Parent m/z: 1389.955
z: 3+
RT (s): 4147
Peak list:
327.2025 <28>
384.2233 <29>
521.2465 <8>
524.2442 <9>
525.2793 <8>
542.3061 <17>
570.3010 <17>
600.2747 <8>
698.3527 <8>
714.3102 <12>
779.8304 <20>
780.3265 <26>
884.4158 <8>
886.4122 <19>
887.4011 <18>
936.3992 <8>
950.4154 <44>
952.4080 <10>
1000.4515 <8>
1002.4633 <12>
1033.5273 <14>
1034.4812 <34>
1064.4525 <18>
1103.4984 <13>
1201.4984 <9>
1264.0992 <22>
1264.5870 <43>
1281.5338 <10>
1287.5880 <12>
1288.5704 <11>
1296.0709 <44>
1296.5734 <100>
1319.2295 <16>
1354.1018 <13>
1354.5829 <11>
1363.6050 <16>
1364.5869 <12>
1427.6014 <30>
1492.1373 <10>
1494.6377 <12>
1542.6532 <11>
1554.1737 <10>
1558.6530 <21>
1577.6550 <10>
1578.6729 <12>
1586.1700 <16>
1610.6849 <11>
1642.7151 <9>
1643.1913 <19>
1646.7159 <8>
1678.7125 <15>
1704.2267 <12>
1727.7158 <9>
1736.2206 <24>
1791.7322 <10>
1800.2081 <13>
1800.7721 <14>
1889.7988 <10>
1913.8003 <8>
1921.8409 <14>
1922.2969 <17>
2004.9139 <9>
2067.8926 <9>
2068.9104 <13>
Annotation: 521.2465 -> y5; 950.4154 -> y9; 1064.4525 -> y10 +N; 1201.4984 -> y11 +H; 1427.6014 -> y13 +PE; 714.3102 -> y13++; 1558.6530 -> y14 +M; 779.8304 -> y14++; 936.3992 -> y17++ +VVD; 2067.8926 -> y19 +PV; 1034.4812 -> y19++; 1296.0709 -> y24++; 1642.7151 -> y30++; 327.2025 -> b3 +NVL; 384.2233 -> b4 +G; 570.3010 -> b5 +W; 698.3527 -> b6 +Q; 884.4158 -> b8 +DA; 1577.6550 -> b14; 886.4122 -> y9-CH4SO; 1000.4515 -> y10-CH4SO; 1363.6050 -> y13-CH4SO; 1002.4633 -> y19-CH4SO++; 1287.5880 -> y24-NH3++; 1296.5734 -> b24-H2O++; 542.3061 -> a5; 524.2442 -> PTTSH internal; 780.3265 -> y14++ iso1; 2068.9104 -> y19 iso1
Possible peptides: {"NVLGWQDANSTEFDPTTSHPVVVDMPEHNPGQM[+15.9949]GGTMR": "highly likely, 85%"}
Mods: oxidation on M33
Molecular formula: C176H267N51O61S3
Organism: Homo sapiens

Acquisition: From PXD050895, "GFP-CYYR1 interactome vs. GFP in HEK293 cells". Sampled organism(s): Homo sapiens. Sample conditions: strain: HEK293; material: cell lysate; extract: GFP-Trap affinity pull-down. For digestion, trypsin was used. Note that the data were acquired on Q Exactive HF-X with HCD fragmentation.